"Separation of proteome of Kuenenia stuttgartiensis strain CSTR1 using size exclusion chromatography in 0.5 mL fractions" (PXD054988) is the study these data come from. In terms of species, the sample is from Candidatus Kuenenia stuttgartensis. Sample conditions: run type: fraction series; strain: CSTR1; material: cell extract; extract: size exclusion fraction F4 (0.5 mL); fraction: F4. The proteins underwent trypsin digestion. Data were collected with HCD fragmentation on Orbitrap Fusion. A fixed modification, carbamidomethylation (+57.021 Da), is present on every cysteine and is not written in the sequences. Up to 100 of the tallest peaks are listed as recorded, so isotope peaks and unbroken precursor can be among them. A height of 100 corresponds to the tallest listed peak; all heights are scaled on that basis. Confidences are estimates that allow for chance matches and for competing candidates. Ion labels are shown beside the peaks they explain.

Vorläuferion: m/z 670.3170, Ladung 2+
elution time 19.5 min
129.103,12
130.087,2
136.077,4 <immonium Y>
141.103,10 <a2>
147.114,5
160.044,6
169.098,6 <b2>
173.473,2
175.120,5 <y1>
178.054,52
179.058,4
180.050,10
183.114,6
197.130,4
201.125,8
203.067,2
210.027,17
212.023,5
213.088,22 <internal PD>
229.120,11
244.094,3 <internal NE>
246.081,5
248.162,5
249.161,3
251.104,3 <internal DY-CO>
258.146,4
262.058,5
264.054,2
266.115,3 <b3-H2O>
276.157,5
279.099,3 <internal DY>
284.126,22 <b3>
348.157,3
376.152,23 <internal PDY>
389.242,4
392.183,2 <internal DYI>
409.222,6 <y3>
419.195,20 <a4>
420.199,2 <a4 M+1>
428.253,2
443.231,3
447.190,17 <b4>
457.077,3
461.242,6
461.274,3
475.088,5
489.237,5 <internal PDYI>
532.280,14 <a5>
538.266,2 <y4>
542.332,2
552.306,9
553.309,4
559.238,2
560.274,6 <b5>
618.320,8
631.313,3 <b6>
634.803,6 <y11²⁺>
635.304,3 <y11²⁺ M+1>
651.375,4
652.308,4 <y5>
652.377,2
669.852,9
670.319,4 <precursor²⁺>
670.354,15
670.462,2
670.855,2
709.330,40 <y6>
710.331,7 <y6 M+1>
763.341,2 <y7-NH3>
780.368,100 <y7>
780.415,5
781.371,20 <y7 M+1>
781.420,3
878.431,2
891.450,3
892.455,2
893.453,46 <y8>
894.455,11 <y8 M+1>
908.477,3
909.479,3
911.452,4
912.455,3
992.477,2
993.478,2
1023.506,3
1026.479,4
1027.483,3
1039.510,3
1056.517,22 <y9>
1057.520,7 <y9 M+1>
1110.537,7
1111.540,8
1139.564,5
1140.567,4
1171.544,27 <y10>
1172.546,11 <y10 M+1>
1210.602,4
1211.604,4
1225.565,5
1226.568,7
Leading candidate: APDYIAGNEAYR
ID confidence: very high
Alternative assignments: -
Monoisotopic mass: 1338.6204 Da | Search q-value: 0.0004 | Organism: Kuenenia stuttgartiensis | Observed mass: 1338.619 Da
Probable co-eluting peptide: LDSDQEVYIEK (2+), giving y1 147.114, b2 229.120, y2 276.157, y3 389.242, y4 552.306, b5 559.238, y5 651.375, y6 780.415, y7 908.477, y8 1023.506, y9 1110.537, y10 1225.565